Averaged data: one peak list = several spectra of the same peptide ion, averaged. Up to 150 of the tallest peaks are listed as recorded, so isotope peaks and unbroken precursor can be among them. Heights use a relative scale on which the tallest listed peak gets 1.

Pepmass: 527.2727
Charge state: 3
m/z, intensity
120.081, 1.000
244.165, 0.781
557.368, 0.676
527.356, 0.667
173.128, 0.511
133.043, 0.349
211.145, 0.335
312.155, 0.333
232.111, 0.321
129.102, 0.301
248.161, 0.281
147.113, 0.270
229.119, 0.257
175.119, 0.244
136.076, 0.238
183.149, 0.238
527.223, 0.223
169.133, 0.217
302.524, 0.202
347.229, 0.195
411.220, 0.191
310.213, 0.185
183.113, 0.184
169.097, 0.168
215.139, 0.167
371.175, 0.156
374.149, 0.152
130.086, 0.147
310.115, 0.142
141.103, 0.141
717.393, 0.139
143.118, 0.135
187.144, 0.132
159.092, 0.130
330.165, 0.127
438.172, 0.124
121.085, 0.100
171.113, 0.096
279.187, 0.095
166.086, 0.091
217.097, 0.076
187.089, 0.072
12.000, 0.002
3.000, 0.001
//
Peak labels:
immonium F	120.08
immonium F iso1	121.09
y(1)-18	129.10
y(1)-17	130.09
immonium C(cam)	133.04
y(1)	147.11
b(2)	229.12
y(2)	248.16
y(5)^2	279.19
int. PLV	310.21
b(3)-18	312.16
b(3)	330.17
y(3)	347.23
int. C(+57.02)PL	371.18
b(4)-18	411.22
y(5)	557.37
y(6)	717.39
Best match: DLTVFDATC(+57.02)PLVTK (very high)
Modified residues: carbamidomethylation on C9; Cleavages seen: 7 of 13; Protein match: 4-hydroxy-3-methylbut-2-enyl diphosphate reductase (ispH, P62623); Protein positions: 88-101; Species: Escherichia coli; Order taken from the database: D1-L2, V4-T8, P10-L11

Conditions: The sample was obtained from Escherichia coli. How were the ions fragmented? By HCD.